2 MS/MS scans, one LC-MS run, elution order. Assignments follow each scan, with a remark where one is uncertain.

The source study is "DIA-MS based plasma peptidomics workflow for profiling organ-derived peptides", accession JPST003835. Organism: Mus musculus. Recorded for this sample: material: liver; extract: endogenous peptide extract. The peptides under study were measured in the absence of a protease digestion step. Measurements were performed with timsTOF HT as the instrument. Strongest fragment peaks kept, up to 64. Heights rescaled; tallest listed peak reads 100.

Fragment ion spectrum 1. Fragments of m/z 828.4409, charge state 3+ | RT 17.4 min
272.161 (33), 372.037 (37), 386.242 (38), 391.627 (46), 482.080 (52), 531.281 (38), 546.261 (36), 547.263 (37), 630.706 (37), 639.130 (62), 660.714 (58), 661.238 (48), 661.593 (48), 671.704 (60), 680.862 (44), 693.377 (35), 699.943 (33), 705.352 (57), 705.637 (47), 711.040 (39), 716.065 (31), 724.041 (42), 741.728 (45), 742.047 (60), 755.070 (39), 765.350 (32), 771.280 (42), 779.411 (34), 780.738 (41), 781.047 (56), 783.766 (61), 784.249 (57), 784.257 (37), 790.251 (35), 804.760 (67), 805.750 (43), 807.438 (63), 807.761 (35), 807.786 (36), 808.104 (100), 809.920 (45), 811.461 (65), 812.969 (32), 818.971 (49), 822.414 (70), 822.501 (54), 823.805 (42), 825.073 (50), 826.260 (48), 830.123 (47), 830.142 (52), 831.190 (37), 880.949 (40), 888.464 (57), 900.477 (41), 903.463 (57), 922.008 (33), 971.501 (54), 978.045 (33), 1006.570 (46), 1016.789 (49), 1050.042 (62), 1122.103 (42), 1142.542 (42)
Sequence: SVKAKTAHIVLEDGTKM(ox)KGYSFG
Conf.: toss-up
Ion assignments:
- b4, 386.242
- y10²⁺, 546.261
- y15-NH3²⁺, 822.414
- b21-H2O²⁺, 1122.103
- y11-CH4SO, 1142.542

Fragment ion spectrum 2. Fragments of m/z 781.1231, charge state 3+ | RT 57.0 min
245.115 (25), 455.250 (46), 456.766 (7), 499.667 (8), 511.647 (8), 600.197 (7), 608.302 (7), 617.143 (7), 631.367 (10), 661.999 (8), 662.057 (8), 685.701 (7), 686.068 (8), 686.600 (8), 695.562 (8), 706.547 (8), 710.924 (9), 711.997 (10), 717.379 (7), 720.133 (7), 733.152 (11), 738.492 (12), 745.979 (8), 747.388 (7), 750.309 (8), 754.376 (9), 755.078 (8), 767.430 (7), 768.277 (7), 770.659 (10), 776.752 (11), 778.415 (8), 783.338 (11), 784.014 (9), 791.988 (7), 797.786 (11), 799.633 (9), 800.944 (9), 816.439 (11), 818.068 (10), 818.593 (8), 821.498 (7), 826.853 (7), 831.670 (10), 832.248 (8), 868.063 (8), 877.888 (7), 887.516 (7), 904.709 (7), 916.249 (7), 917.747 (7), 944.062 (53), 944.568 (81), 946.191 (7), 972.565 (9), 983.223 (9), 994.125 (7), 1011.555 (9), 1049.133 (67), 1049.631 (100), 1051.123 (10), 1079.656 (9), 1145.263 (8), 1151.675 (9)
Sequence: SKATGYPLAFIAAKIALGIPLPE
Conf.: toss-up
Ion assignments:
- y2, 245.115
- y4, 455.250
- b6, 608.302
- b18²⁺, 887.516
- b19²⁺, 944.062
- b19²⁺ 13C, 944.568
- b21²⁺, 1049.133
- b21²⁺ 13C, 1049.631